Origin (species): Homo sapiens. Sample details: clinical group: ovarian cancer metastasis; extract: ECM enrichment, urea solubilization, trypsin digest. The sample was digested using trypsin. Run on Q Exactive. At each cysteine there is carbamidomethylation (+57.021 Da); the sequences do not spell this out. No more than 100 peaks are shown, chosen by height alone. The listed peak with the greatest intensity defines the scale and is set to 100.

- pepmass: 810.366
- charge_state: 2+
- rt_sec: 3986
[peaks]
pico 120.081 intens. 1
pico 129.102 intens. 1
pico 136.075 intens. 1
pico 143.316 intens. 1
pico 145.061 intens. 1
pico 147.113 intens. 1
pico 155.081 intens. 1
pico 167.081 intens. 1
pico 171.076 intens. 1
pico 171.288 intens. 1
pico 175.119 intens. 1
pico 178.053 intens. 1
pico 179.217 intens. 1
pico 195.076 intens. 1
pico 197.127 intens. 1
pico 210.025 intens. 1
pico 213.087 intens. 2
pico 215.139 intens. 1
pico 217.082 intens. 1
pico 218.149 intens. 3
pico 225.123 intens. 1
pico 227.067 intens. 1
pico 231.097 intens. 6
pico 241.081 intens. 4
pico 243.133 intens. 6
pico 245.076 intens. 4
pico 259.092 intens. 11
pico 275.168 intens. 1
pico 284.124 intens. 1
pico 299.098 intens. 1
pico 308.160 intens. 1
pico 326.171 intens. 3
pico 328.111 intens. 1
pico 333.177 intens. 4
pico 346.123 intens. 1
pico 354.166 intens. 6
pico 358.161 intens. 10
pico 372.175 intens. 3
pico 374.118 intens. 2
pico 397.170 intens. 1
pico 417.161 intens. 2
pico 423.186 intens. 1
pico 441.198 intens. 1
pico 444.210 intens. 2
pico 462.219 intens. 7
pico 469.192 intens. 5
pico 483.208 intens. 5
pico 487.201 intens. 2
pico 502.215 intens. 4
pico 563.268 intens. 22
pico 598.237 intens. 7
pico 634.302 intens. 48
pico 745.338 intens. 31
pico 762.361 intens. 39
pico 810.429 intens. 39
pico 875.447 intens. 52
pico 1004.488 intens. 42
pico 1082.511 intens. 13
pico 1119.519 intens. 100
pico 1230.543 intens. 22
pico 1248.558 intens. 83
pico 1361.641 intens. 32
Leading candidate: EELEDELQATEDAK
How sure: 99%
Calculated monoisotopic mass: 1618.7210 Da | Backbone bonds with an ion: 12 of 13 | Observed mass: 1618.717 Da | Peptide ends: one end was not made by the enzyme
Assigned peaks: y1-H2O at 129.102; y1 at 147.113; internal EL-CO at 215.139; internal ED-CO at 217.082; y2 at 218.149; internal EL-H2O at 225.123; internal ED-H2O at 227.067; a2 at 231.097; b2-H2O at 241.081; internal EL at 243.133; internal ED at 245.076; b2 at 259.092; internal TED-H2O at 328.111; y3 at 333.177; internal TED at 346.123; b3-H2O at 354.166; internal LED at 358.161; b3 at 372.175; internal EDE at 374.118; internal ATED at 417.161; y4-H2O at 444.210; y4 at 462.219; b4-H2O at 483.208; internal ELED at 487.201; y5 at 563.268; b5-H2O at 598.237; y6 at 634.302; y7-NH3 at 745.338; y7 at 762.361; y8 at 875.447; y9 at 1004.488; y10 at 1119.519; y11-H2O at 1230.543; y11 at 1248.558; y12 at 1361.641